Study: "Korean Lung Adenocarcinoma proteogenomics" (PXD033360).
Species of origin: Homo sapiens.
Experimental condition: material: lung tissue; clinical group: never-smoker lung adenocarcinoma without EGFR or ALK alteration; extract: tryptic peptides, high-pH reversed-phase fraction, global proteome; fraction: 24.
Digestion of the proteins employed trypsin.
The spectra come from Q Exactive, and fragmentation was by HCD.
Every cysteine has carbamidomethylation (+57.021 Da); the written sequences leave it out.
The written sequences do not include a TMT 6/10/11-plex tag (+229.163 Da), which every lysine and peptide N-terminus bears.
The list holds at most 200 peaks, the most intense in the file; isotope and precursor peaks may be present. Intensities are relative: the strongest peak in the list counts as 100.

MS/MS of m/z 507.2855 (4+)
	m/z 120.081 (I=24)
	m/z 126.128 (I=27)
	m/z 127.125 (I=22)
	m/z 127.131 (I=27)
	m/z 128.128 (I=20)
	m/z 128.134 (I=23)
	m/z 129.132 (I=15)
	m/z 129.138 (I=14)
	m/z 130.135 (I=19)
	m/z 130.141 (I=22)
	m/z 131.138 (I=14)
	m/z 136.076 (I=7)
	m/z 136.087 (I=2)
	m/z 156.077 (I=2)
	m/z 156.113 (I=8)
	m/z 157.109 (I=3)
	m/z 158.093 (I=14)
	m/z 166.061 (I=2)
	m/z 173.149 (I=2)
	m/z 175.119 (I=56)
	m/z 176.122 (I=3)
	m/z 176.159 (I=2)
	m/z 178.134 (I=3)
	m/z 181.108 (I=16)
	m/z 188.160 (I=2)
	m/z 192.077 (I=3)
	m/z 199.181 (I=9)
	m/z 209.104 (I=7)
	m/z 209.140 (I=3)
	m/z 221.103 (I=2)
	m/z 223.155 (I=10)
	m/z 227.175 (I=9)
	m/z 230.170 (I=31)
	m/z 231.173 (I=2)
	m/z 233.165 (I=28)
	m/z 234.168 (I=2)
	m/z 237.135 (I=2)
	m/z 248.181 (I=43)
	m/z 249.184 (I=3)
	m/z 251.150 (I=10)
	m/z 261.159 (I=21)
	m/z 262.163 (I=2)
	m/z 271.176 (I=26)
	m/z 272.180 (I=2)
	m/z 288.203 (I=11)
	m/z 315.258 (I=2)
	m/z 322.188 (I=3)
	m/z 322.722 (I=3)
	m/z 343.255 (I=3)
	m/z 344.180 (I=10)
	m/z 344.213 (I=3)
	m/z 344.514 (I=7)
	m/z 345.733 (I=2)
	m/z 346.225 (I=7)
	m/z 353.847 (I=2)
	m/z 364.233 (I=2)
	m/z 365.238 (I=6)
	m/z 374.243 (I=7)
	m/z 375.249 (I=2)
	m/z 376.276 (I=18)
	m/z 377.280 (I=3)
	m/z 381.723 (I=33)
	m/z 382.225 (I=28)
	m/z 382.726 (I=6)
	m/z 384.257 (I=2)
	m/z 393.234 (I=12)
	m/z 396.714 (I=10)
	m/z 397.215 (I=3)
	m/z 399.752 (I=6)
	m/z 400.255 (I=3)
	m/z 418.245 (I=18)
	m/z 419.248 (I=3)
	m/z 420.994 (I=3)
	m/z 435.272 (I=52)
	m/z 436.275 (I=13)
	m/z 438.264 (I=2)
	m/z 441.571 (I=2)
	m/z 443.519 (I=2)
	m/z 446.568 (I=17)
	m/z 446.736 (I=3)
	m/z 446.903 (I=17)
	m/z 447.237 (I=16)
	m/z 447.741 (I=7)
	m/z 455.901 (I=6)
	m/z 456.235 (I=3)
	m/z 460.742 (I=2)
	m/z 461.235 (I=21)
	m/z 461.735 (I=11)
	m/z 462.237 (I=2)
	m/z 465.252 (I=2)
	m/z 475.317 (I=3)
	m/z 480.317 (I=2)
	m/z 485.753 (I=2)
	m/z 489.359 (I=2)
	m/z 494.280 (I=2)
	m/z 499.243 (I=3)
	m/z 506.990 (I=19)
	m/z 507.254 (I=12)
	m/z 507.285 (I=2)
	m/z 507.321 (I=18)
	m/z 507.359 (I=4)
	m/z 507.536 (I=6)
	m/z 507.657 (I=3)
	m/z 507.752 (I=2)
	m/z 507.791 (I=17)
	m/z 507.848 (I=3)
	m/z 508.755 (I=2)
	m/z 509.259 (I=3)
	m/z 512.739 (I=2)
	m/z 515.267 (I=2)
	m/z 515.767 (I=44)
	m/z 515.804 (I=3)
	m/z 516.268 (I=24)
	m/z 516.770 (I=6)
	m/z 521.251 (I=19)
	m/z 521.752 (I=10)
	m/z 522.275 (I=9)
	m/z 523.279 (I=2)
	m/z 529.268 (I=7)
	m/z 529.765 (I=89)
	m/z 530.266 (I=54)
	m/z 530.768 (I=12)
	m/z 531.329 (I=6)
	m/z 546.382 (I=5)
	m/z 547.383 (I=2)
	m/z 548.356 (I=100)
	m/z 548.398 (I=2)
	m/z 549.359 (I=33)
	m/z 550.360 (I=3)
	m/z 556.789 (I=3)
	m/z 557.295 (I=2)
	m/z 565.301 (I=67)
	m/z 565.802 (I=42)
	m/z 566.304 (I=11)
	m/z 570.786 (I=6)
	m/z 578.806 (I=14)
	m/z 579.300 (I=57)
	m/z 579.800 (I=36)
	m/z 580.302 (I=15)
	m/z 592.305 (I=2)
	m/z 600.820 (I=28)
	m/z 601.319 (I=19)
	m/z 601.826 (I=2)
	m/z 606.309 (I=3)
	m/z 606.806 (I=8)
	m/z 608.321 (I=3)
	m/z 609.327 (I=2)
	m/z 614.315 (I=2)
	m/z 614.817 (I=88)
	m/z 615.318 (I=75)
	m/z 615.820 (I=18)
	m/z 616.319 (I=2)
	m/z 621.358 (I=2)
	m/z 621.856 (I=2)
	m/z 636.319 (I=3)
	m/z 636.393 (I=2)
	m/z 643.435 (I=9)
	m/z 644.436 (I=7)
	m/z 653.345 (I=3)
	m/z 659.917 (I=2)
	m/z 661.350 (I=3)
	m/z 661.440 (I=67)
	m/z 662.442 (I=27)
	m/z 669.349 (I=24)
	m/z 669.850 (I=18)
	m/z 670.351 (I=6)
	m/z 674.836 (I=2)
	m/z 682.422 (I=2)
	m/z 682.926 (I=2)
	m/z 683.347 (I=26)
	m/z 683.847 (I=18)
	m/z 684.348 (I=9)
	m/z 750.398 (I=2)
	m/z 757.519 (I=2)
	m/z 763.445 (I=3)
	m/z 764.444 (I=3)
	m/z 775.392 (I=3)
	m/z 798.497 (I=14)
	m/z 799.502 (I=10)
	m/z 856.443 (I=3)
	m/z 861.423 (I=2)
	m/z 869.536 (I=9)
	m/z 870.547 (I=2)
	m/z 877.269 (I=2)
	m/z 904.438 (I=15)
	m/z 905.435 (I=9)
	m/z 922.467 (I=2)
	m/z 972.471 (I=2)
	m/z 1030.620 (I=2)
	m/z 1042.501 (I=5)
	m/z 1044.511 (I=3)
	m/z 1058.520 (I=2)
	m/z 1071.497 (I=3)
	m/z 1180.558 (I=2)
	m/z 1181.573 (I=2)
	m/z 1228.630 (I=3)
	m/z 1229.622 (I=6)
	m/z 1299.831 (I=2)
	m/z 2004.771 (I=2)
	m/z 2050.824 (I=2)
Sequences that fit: {"YEGGREHVAHLLFLR": 0.99}
PTMs: only the fixed ones
Elemental formula: C90[13C]4H145N26[15N]O23
Monoisotopic mass: 2025.1111 Da
Explained intensity: 64%
Bonds covered: 14 of 14
Taxon: Homo sapiens
Measured neutral mass: 2025.113 Da
Stretches of unproven order: none
Peak identities:
175.12  y1 +R
288.20  y2 +L
435.27  y3 +F
548.36  y4 +L
661.44  y5 +L
798.50  y6 +H
399.75  y6^2
869.54  y7 +A
393.23  b1 +Y
522.28  b2 +E
579.30  b3 +G
636.32  b4 +G
396.71  b5^2 +R
461.24  b6^2 +E
1058.52  b7 +H
529.77  b7^2
1228.63  b9 +VA
614.82  b9^2
683.35  b10^2 +H
455.90  b10^3
157.11  y1-H2O
158.09  y1-NH3
271.18  y2-NH3
418.25  y3-NH3
531.33  y4-NH3
775.39  b5-NH3
904.44  b6-NH3
521.25  b7-NH3^2
570.79  b8-NH3^2
606.31  b9-NH3^2
674.84  b10-NH3^2
365.24  a1
494.28  a2
608.32  a4
507.29  precursor^4
181.11  internal AH-CO
199.18  internal LL-CO
209.10  internal AH
209.14  internal HV-CO
223.16  internal HL-CO
227.18  internal LL
233.17  internal LF-CO
237.14  internal HV
251.15  internal HL
261.16  internal LF
322.19  internal AHL
364.23  internal HLL
374.24  internal LLF
120.08  imm(F)
136.08  imm(Y)
230.17  tag ion
126.13  reporter ion
127.13  reporter ion
127.13  reporter ion
128.13  reporter ion
128.13  reporter ion
129.13  reporter ion
129.14  reporter ion
130.14  reporter ion
130.14  reporter ion
131.14  reporter ion
176.12  y1+i
231.17  tag ion+i
234.17  internal LF-CO+i
262.16  internal LF+i
272.18  y2-NH3+i
375.25  internal LLF+i
397.22  b5^2+i
400.26  y6^2+i
419.25  y3-NH3+i
436.28  y3+i
456.24  b10^3+i
461.74  b6^2+i
462.24  b6^2+2i
521.75  b7-NH3^2+i
523.28  b2+i
530.27  b7^2+i
530.77  b7^2+2i
549.36  y4+i
550.36  y4+2i
580.30  b3+i
615.32  b9^2+i
615.82  b9^2+2i
616.32  b9^2+3i
662.44  y5+i
683.85  b10^2+i
684.35  b10^2+2i
799.50  y6+i
870.55  y7+i
905.44  b6-NH3+i